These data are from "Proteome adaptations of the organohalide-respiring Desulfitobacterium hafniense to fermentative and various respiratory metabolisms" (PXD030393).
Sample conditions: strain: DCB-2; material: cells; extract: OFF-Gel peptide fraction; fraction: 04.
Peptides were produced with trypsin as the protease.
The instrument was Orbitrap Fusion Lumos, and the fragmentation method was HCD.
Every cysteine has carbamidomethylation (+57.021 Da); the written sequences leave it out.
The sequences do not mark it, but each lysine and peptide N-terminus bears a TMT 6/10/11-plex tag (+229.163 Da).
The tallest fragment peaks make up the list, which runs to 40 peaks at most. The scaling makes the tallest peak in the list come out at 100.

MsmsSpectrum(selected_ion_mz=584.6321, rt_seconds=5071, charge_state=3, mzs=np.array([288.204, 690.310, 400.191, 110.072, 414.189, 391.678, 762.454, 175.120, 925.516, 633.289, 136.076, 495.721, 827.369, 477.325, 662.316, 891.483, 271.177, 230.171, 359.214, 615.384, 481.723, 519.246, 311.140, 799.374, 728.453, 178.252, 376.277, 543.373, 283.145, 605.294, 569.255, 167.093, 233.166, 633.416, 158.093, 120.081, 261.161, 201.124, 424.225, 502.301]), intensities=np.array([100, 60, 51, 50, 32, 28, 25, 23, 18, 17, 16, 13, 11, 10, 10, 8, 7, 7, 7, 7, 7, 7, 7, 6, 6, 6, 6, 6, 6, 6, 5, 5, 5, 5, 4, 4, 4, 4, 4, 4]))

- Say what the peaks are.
  175.120 = y(1) +R; 288.204 = y(2) +I; 502.301 = y(4) +VD; 615.384 = y(5) +L; 762.454 = y(6) +F; 925.516 = y(7) +Y; 359.214 = b(1) +E; 519.246 = b(2) +C; 633.289 = b(3) +N; 690.310 = b(4) +G; 827.369 = b(5) +H; 414.189 = b(5)^2+; 495.721 = b(6)^2+ +Y; 569.255 = b(7)^2+ +F; 158.093 = y(1)-17; 271.177 = y(2)-17; 605.294 = a(3); 662.316 = a(4); 799.374 = a(5); 233.166 = int(FL-28); 261.161 = int(FL); 283.145 = int(YF-28); 311.140 = int(YF); 424.225 = int(YFL); 110.072 = immonium H; 120.081 = immonium F; 136.076 = immonium Y; 230.171 = tag ion

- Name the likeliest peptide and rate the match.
  1) ECNGHYFLVDIR, 0.99